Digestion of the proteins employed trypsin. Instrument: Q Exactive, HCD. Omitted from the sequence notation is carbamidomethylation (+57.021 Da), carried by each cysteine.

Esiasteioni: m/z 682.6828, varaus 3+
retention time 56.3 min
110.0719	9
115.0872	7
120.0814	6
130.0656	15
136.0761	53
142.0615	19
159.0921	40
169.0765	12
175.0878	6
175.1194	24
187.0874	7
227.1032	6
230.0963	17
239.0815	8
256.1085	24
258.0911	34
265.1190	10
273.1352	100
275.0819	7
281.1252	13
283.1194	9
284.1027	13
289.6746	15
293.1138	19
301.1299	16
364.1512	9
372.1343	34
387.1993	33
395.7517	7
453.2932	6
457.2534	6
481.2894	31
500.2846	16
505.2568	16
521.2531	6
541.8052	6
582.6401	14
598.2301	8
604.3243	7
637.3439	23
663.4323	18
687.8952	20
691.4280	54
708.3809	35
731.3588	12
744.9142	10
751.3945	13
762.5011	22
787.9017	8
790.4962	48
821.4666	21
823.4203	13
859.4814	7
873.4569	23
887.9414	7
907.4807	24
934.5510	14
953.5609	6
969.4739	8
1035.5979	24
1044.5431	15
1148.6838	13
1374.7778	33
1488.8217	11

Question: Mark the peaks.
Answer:
m/z 175.1194: y1 +R
m/z 387.1993: y3 +PD
m/z 500.2846: y4 +L
m/z 637.3439: y5 +H
m/z 708.3809: y6 +A
m/z 821.4666: y7 +I
m/z 934.5510: y8 +L
m/z 1035.5979: y9 +T
m/z 1148.6838: y10 +L
m/z 1374.7778: y12 +PE
m/z 687.8952: y12++
m/z 1488.8217: y13 +N
m/z 744.9142: y13++
m/z 873.4569: y15++ +PC
m/z 582.6401: y15+++
m/z 301.1299: b2 +NW
m/z 283.1194: b2-H2O
m/z 284.1027: b2-NH3
m/z 273.1352: a2
m/z 227.1032: internal PE
m/z 230.0963: internal PC-CO
m/z 258.0911: internal PC
m/z 275.0819: internal CN
m/z 372.1343: internal PCN
m/z 598.2301: internal PCNPE
m/z 110.0719: Imm-H
m/z 159.0921: Imm-W

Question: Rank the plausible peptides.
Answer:
1) NWPCNPELTLIAHLPDR 99%